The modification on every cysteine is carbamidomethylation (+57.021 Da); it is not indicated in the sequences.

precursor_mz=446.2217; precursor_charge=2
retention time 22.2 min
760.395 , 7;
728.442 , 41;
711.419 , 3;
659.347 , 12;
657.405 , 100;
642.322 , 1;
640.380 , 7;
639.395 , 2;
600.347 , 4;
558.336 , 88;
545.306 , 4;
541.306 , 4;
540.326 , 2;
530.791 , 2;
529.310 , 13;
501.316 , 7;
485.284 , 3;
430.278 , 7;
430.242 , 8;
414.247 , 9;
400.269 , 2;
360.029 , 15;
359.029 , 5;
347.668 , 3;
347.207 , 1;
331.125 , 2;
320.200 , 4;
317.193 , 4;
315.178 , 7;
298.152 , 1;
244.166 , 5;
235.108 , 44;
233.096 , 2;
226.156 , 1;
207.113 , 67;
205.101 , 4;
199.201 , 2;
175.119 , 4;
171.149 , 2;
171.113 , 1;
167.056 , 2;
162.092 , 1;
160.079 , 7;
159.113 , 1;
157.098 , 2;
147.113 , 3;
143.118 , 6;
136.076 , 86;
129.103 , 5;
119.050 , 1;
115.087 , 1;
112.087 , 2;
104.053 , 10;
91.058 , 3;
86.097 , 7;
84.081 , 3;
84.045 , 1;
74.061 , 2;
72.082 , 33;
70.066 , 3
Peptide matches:
#1 MTNDIAAR - 0.90
PTMs: none
Calculated mass: 890.4280 Da
Mass error: +0.9 ppm
Backbone bonds with an ion: 6 of 7
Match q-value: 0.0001
Order not shown by the fragments: none
Matched peaks: 659.347 -> y6 | 104.053 -> immonium M | 760.395 -> y7 | 86.097 -> immonium L/I | 430.278 -> y4 | 317.193 -> y3 | 545.306 -> y5 | 205.101 -> a2 | 175.119 -> y1 | 233.096 -> b2 | 74.061 -> immonium T | 112.087 -> immonium R-NH3 | 642.322 -> y6-NH3

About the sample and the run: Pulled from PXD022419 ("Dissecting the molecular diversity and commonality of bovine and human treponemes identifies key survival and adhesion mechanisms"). The sample: organism: Treponema phagedenis; material: cell pellet. Proteolysis was carried out with trypsin. The instrument in this experiment was Q Exactive.